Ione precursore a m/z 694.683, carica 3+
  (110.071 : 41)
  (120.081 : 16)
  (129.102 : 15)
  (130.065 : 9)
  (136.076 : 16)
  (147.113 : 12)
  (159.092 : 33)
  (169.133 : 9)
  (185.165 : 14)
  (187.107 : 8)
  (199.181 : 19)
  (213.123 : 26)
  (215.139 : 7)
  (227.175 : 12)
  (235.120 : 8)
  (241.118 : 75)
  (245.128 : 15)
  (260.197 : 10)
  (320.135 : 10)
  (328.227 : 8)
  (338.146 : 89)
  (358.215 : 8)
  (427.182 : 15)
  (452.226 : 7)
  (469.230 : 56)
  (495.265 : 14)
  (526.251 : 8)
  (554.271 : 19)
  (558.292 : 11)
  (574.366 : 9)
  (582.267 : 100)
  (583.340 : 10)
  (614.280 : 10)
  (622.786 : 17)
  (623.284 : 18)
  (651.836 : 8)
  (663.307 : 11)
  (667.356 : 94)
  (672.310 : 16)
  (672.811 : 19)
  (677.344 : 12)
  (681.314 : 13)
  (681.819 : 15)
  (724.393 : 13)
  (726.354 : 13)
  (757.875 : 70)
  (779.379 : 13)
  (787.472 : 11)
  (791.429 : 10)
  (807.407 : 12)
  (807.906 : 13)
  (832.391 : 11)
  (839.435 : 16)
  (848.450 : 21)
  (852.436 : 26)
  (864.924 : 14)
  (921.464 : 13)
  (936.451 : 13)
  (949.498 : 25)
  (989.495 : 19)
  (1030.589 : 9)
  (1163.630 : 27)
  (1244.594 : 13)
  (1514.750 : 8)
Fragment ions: y1 at 147.11, y2 at 260.20, y4 at 583.34, y7 at 852.44, y8 at 989.50, y11²⁺ at 651.84, y13 at 1514.75, y13²⁺ at 757.88, y14²⁺ at 807.41, y15²⁺ at 864.92, y16²⁺ at 921.46, b2 at 241.12, b4 at 469.23, y1-H2O at 129.10, a2 at 213.12, DVPD internal at 427.18, PDVDV internal at 526.25, PDVDVH internal at 663.31, immonium H at 110.07, immonium W at 159.09, y14²⁺ isotope at 807.91
Rank 1: (+26.02)-VDIDVPDVDVHGPDWHLK
Probability: 0.85
Mods: an acetaldehyde adduct on the N-terminus; Calculated mass: 2081.0218 Da; Share of listed intensity explained: 38%; Cleavages seen: 10 of 17; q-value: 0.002; Neutral mass: 2081.027 Da

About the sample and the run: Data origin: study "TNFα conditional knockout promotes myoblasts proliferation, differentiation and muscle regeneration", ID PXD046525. Sample species: Mus musculus. Sample conditions: material: primary myoblasts; genotype: floxed control (Tnf flox); time: 2 days differentiation; extract: cytoplasmic protein fraction. The peptides result from digestion with trypsin. Acquired on Orbitrap Exploris 480 with HCD.